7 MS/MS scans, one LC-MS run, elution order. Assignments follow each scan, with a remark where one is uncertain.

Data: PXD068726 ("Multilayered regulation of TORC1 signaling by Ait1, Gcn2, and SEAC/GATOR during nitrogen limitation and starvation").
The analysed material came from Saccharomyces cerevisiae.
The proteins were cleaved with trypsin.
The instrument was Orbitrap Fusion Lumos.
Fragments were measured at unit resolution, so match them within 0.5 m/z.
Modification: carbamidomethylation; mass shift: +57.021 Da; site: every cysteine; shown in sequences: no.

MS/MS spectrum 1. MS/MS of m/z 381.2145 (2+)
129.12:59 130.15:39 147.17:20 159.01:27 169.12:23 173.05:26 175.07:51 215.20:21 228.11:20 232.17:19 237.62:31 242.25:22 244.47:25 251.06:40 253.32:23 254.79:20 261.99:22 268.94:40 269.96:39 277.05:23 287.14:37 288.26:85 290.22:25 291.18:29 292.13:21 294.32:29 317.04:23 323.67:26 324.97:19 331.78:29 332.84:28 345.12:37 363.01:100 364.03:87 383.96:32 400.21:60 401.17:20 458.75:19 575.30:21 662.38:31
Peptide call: VSSAEIR
Reliability: 0.90
Also possible: nothing close
Monoisotopic mass: 760.4079 Da
Precursor error: +8.6 ppm
Explained intensity: 22%
Fragment matches: 159.01 is a2, 169.12 is b2-H2O, 175.07 is y1, 288.26 is y2, 331.78 is y6²⁺, 345.12 is b4, 575.30 is y5, 662.38 is y6

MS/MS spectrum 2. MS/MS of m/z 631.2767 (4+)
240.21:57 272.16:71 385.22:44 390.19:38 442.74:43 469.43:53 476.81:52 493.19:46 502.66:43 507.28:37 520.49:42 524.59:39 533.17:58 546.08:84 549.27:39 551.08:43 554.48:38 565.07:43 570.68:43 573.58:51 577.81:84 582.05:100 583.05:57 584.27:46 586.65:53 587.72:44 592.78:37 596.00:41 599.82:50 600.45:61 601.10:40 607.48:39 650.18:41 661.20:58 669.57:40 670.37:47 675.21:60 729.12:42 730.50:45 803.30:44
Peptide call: unassigned

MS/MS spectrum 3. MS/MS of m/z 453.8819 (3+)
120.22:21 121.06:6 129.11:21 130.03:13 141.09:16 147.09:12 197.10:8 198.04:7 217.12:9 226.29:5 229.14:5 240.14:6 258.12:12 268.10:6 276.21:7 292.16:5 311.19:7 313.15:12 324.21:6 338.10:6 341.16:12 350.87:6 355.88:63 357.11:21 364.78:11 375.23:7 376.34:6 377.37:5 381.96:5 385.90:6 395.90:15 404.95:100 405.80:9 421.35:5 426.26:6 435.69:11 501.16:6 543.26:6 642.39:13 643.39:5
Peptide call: unassigned

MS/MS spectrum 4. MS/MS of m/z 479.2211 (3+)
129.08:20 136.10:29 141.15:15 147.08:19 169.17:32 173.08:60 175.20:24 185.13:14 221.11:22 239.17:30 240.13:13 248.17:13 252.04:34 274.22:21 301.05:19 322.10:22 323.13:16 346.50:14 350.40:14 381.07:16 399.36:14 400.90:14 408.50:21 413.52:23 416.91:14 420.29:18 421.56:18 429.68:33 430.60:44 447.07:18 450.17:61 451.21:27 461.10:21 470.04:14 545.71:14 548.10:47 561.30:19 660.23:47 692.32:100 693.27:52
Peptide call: THT(+79.97)QPVPASFDR
Reliability: 0.65
Also possible: T(+79.97)HTQPVPASFDR (prob. 0.15); something unlisted (prob. 0.20)
The fragments leave the site open.
Fragment matches under the best match: 175.20 is y1, 221.11 is b2-H2O, 239.17 is b2, 274.22 is b5-H3PO4²⁺, 322.10 is b3-H3PO4, 420.29 is b3 or y3-NH3, 421.56 is b7²⁺, 450.17 is b4-H3PO4, 548.10 is b4, 692.32 is y6, 693.27 is y6 iso1

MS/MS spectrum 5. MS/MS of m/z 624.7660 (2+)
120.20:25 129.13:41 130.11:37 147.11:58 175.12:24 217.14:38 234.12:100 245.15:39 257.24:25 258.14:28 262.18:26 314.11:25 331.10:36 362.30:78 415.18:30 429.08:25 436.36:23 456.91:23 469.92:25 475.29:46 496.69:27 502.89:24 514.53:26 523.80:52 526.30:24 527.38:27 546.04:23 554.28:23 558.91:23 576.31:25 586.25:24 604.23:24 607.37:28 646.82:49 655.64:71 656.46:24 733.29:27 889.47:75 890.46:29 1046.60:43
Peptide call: NFS(+79.97)SEELSQK
Reliability: 0.75
Also possible: NFSS(+79.97)EELSQK (prob. 0.25)
The fragments leave the site open.
Fragment matches under the best match: 120.20 is imm. F, 129.13 is y1-H2O, 147.11 is y1, 234.12 is a2, 245.15 is b2-NH3, 257.24 is y2-H2O, 258.14 is y2-NH3, 262.18 is b2, 331.10 is b3-H3PO4, 362.30 is y3, 429.08 is b3, 475.29 is y4, 558.91 is y9-H2O²⁺, 586.25 is y5-H2O, 604.23 is y5, 733.29 is y6, 889.47 is y8-H3PO4, 890.46 is y8-H3PO4 iso1

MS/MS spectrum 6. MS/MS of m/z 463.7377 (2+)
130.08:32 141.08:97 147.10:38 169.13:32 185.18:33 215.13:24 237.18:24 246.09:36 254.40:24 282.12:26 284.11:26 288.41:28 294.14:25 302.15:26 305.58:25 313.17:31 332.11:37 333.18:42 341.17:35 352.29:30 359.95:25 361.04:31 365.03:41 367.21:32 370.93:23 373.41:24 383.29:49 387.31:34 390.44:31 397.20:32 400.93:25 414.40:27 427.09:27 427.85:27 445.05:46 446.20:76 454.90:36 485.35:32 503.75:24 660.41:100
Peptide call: S(+79.97)VDVLSVK
Reliability: 0.98
Also possible: nothing close
Monoisotopic mass: 925.4522 Da
Precursor error: +9.4 ppm
Explained intensity: 27%
Fragment matches: 147.10 is y1, 169.13 is b2-H3PO4, 246.09 is y2, 284.11 is b3-H3PO4, 333.18 is y3, 446.20 is y4, 454.90 is prec-H2O²⁺, 660.41 is y6

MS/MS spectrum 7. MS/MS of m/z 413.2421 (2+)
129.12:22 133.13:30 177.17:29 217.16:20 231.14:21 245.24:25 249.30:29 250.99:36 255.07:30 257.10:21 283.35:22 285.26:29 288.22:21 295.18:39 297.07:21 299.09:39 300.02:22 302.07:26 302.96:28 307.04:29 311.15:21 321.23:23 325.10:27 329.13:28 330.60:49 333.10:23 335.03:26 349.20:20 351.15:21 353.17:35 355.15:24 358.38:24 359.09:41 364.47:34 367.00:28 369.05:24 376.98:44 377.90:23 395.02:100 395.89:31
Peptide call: no reliable match